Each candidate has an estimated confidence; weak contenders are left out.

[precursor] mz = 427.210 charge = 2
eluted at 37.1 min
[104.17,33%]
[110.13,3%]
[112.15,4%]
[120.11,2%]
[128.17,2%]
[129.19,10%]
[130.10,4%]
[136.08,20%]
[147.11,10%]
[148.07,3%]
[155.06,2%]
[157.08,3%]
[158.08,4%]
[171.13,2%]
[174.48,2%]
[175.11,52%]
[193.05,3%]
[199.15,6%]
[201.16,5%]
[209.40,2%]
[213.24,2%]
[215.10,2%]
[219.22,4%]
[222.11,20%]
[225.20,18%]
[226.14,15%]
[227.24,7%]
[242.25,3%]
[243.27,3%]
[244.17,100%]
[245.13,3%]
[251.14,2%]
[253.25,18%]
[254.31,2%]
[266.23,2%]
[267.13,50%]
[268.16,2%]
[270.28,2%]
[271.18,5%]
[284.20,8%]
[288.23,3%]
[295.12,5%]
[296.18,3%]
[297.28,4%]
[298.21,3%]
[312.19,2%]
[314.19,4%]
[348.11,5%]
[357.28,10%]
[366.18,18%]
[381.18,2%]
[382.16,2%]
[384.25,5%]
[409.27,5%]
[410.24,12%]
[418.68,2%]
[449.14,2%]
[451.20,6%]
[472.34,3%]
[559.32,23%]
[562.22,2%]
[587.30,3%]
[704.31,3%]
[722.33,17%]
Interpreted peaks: [(147.11, "y1"), (244.17, "y2"), (357.28, "y3"), (472.34, "y4"), (559.32, "y5"), (722.33, "y6"), (295.12, "b2"), (382.16, "b3"), (129.19, "y1-H2O"), (704.31, "y6-H2O"), (267.13, "a2"), (136.08, "immonium Y")]
Sequence: MYSDIPK - 0.65; else MYSDLPK - 0.35
Leucine and isoleucine cannot be told apart here.
Observed mass: 852.405 Da

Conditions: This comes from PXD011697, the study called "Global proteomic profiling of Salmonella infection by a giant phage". In terms of species, the sample is from Salmonella phage SPN3US. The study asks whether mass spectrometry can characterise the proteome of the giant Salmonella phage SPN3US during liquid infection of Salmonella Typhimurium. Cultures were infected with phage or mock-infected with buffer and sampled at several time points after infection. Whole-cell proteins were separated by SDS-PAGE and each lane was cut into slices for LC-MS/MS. Sample conditions: material: cells; medium: M9CA medium with glucose. Cleaved with trypsin. Acquisition was done on Orbitrap Fusion Lumos. Fragments were measured at unit resolution, so match them within 0.5 m/z.